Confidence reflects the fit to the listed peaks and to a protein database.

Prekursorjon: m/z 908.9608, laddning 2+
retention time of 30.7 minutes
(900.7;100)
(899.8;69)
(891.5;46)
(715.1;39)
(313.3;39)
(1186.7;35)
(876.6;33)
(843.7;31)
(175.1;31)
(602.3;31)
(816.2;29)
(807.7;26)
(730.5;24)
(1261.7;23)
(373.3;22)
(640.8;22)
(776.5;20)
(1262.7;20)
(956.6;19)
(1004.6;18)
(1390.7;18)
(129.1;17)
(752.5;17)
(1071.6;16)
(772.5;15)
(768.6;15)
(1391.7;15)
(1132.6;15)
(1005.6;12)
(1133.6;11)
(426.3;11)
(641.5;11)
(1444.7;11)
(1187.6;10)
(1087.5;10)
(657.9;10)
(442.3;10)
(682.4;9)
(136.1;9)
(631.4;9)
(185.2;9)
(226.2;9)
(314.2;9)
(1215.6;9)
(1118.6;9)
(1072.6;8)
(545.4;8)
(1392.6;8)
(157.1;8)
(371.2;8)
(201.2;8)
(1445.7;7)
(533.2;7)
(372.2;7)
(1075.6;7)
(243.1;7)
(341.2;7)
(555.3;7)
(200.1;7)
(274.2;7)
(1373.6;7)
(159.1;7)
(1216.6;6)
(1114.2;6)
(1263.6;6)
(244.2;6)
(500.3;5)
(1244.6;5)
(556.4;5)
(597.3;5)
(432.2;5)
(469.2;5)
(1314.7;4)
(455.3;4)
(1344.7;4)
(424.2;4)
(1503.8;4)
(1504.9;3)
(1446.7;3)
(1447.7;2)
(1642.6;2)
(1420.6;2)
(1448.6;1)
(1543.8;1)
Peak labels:
| m/z | ion |
|---|---|
| 157.1 | y1-18 |
| 175.1 | y1 |
| 371.2 | b3-18 |
| 373.3 | y3 |
| 545.4 | y5 |
| 602.3 | y6 |
| 631.4 | b5 |
| 657.9 | y12^2+ |
| 715.1 | y13^2+ |
| 730.5 | y7 |
| 772.5 | y14^2+ or b14^2+ |
| 816.2 | y15^2+ |
| 843.7 | y8 |
| 899.8 | prec-18^2+ |
| 956.6 | y9 |
| 1071.6 | y10 |
| 1072.6 | y10 M+1 |
| 1087.5 | b9 |
| 1186.7 | y11 |
| 1187.6 | y11 M+1 |
| 1215.6 | b10 |
| 1216.6 | b10 M+1 |
| 1244.6 | a11 |
| 1314.7 | y12 |
| 1444.7 | b13 |
| 1445.7 | b13 M+1 |
| 1543.8 | b14 |
Match: WSDNKDDILKGGDVVR 0.99
Mods: none; Molecular formula: C78H125N23O27; Error: -2.5 ppm; Cleavages seen: 13 of 15; Precursor neutral mass: 1815.907 Da; Stretches of unproven order: S2-D3, G12-D13

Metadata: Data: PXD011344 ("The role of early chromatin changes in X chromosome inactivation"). The sample is from Mus musculus. The sample: strain: TX1072 female embryonic stem cell line or derived clone; material: embryonic stem cell nuclear extract; extract: anti-FLAG immunoprecipitation, on-bead digest. Protease for the digest: trypsin. Peptides were fragmented with HCD and the spectra were recorded on Orbitrap Fusion. The fragment scans are low resolution (about ±0.5 m/z).